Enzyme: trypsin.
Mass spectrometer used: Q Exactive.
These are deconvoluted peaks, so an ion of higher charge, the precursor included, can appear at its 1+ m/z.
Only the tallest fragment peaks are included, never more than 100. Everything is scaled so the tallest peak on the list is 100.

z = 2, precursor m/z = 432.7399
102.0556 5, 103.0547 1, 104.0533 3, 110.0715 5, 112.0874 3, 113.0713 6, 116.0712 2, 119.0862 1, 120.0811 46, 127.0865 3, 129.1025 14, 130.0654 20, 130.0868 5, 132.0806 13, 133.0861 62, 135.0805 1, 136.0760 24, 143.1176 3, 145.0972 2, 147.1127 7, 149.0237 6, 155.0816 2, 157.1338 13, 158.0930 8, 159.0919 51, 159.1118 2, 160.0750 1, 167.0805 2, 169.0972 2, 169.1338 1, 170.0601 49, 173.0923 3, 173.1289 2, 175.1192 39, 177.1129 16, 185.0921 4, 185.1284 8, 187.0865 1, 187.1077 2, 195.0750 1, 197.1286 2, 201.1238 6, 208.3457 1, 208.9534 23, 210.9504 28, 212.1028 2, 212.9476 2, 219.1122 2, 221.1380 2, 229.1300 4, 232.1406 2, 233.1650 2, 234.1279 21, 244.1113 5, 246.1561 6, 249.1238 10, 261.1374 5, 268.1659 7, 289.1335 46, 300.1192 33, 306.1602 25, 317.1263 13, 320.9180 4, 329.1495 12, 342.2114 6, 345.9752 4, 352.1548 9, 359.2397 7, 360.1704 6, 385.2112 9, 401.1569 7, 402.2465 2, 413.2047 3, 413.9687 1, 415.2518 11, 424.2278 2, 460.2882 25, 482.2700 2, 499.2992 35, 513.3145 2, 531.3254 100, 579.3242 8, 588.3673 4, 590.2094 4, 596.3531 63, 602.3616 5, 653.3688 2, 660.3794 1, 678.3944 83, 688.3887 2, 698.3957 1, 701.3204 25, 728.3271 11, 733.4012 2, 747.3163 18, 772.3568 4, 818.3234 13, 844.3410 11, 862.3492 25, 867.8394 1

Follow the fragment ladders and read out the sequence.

The uncharged mass of the precursor at m/z 432.7399 (2+) is 863.465 Da.

Reading the y ions from the C-terminus, with water plus a proton (19.018) as the start:
y1 175.1192: +156.1014 = R
y2 246.1561: +71.0369 = A
y3 359.2397: +113.0836 = L/I
y4 460.2882: +101.0485 = T
y5 531.3254: +71.0372 = A
y6 678.3944: +147.0690 = F
Last y ion to MH+: 186.08 = W

Matched to WFATLAR, 863.465 Da calc. The ladders do not distinguish L from I.

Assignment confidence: very high
Peak labels: [(175.1192, "y1"), (246.1561, "y2"), (359.2397, "y3"), (460.2882, "y4"), (531.3254, "y5"), (678.3944, "y6"), (158.0930, "y1-NH3"), (229.1300, "y2-NH3"), (342.2114, "y3-NH3"), (513.3145, "y5-H2O"), (660.3794, "y6-H2O"), (306.1602, "a2"), (424.2278, "precursor-NH3++"), (112.0874, "imm. R-NH3"), (120.0811, "imm. F"), (159.0919, "imm. W")]